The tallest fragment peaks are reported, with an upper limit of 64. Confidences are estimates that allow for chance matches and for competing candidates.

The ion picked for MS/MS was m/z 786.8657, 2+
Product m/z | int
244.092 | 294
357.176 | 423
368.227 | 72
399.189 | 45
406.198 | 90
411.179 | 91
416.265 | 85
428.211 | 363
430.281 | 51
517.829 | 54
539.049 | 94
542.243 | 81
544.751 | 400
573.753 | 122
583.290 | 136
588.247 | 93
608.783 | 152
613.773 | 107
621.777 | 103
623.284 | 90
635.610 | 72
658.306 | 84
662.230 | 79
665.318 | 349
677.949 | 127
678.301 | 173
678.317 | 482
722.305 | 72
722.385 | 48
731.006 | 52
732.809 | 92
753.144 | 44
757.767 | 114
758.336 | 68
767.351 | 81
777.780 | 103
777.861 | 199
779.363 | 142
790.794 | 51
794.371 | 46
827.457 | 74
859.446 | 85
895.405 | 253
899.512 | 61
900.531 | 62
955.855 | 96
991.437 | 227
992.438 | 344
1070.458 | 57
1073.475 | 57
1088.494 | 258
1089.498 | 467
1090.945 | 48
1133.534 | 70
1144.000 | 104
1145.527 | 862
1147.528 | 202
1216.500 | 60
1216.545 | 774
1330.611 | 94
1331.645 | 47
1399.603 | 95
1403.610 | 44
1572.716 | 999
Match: [Carbamidomethyl]-GEIAGPPDTPYEGGR (0.70)
Measured neutral mass: 1571.717 Da
Labelled peaks:
mz,ion
678.317,y6
779.363,y7
991.437,y9
1088.494,y10
544.751,y10(2+)
1145.527,y11
1216.545,y12
608.783,y12(2+)
665.318,y13(2+)
244.092,b2
357.176,b3
428.211,b4
794.371,b8
895.405,b9
777.861,p-18(2+)
1572.716,p

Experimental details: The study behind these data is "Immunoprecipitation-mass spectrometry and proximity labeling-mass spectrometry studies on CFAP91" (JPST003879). The biological material was derived from Mus musculus. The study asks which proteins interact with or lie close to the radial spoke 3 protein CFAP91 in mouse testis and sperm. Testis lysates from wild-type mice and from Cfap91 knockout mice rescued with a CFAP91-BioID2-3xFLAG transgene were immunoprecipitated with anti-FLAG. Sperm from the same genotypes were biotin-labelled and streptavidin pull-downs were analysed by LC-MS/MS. Experimental condition: method: nanoLC-MS/MS, timsTOF Pro. The peptides come from proteins digested with trypsin.